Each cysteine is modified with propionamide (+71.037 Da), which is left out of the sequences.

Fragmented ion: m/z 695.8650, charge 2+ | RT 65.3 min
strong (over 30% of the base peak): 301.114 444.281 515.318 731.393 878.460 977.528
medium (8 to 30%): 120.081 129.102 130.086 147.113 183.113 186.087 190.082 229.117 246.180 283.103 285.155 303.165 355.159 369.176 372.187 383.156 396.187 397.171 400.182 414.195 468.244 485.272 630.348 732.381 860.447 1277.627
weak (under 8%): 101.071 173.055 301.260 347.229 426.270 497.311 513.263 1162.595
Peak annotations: y8 at 878.460, y4 at 444.281, int(N[+0.9840]GQ) at 301.114, y5 at 515.318, y9 at 977.528, y7 at 731.393, int(N[+0.9840]GQV) at 400.182, a5 at 485.272, y1 at 147.113, y12 at 1277.627, y6 at 630.348, b4 at 414.195, int(GQV) at 285.155, b2 at 229.117, y2 at 246.180, int(GQ) at 186.087, F immonium at 120.081, y1-H2O at 129.102, y1-NH3 at 130.086, b4-H2O at 396.187, b4-NH3 at 397.171, y8-H2O at 860.447, int(N[+0.9840]G) at 173.055, b5 at 513.263, y3 at 347.229, Q immonium at 101.071, y5-H2O at 497.311, y4-H2O at 426.270
Best match: LN[+0.9840]GQVFTDAPTVK
ID confidence: near certain, 99%
Modified residues: deamidation on N2 | Theoretical neutral mass: 1389.7140 Da | Mass error: +1.0 ppm | Observed mass: 1389.715 Da | Residues whose order the peaks leave open: G3-Q4

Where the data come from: The study isolates and characterises a virophage (PgVV-14T) that co-infects the alga Phaeocystis globosa together with the giant virus PgV-14T. Proteomics was done on purified viral particles, a virophage-only lysate, and infected versus control cells at early, middle and late infection (4, 6 and 8 h). Conditions of this sample: method: Q Exactive HF. The protease used was trypsin. The fragmentation method was HCD.